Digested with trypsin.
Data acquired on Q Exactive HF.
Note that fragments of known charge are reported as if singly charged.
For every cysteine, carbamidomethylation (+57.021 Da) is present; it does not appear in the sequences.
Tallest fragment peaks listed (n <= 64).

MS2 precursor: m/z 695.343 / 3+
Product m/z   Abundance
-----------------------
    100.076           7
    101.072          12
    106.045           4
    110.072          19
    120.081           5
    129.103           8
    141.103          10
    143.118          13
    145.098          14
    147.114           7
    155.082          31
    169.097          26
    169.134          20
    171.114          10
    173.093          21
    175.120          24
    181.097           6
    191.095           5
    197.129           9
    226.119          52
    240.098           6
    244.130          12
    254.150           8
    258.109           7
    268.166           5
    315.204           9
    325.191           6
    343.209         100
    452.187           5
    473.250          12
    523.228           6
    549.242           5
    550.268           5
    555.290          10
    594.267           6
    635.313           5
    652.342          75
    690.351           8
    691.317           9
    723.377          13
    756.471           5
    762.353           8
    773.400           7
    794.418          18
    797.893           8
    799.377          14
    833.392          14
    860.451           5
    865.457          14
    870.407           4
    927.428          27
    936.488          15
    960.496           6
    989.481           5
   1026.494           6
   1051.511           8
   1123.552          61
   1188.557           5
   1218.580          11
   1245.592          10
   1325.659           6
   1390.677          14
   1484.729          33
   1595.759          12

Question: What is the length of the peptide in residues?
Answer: It has 22 residues.

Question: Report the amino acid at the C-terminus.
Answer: Arginine, symbol R.

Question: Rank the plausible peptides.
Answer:
- ATAVEQPAAGHDAAAAPPDPAR 0.99

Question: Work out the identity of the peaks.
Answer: 101.07 (Imm-Q), 110.07 (Imm-H), 141.10 (PA-CO internal), 143.12 (AV-CO internal), 145.10 (a2), 155.08 (b2-H2O), 169.10 (PA internal), 171.11 (AV internal), 173.09 (b2), 175.12 (y1), 226.12 (b3-H2O), 240.10 (EQ-H2O internal), 244.13 (b3), 258.11 (EQ internal), 325.19 (b4-H2O), 343.21 (y3), 549.24 (PAAGHD internal), 555.29 (y5), 635.31 (y6-NH3), 652.34 (y6), 723.38 (y7), 794.42 (y8), 797.89 (y17-H2O(2+)), 865.46 (y9), 936.49 (y10), 1051.51 (y11), 1245.59 (y13), 1484.73 (y16), 1595.76 (y17-NH3)

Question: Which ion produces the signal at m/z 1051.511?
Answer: The annotation at m/z 1051.511 is y11, which stands for the last 11 residues (DAAAAPPDPAR), charge 1+.

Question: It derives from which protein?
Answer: Transcriptional regulator BetI (SRIMR7_37920, A0ABY3ZCM4), residues 12 to 33.